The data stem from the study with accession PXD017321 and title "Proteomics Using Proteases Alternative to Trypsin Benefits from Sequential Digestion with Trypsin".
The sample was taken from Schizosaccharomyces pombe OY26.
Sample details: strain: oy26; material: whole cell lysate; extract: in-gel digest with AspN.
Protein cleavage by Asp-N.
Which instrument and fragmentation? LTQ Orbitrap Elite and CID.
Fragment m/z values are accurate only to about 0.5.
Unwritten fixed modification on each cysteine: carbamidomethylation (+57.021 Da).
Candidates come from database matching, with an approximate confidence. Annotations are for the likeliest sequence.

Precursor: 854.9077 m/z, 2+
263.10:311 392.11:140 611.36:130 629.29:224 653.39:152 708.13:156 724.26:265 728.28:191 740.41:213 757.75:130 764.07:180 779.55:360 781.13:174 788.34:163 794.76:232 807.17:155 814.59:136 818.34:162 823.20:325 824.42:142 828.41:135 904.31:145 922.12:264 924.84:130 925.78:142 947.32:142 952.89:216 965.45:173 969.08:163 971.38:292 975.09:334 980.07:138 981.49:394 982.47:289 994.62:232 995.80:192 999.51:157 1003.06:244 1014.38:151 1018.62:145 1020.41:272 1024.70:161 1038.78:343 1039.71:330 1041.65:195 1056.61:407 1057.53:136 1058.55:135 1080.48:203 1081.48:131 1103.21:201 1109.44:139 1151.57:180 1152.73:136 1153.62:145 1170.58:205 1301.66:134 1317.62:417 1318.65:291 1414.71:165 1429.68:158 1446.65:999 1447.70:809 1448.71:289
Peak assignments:
* 263.10 = y2+
* 392.11 = y3+
* 724.26 = y6+
* 981.49 = y8+
* 1080.48 = y9+
* 1151.57 = y10+
* 629.29 = b6+
* 728.28 = b7+
* 1056.61 = b10+
* 1170.58 = b11+
* 1317.62 = b12+
* 1446.65 = b13+
* 611.36 = b6-H2O+
* 1153.62 = b11-NH3+
* 1429.68 = b13-NH3+
* 982.47 = y8+ isotope
* 1057.53 = b10+ isotope
* 1081.48 = y9+ isotope
* 1152.73 = y10+ isotope
* 1318.65 = b12+ isotope
* 1447.70 = b13+ isotope
Sequence: DLVTEAVEKANM(ox)EPF
Match confidence: 0.99
Formula: C74H117N17O27S
Mass error: -1.0 ppm
Intensity explained: 42%
Bonds covered: 8 of 14
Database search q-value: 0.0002
Measured neutral mass: 1707.801 Da
Order not fixed by the main ion series: D1-E5, E8-K9, P14-F15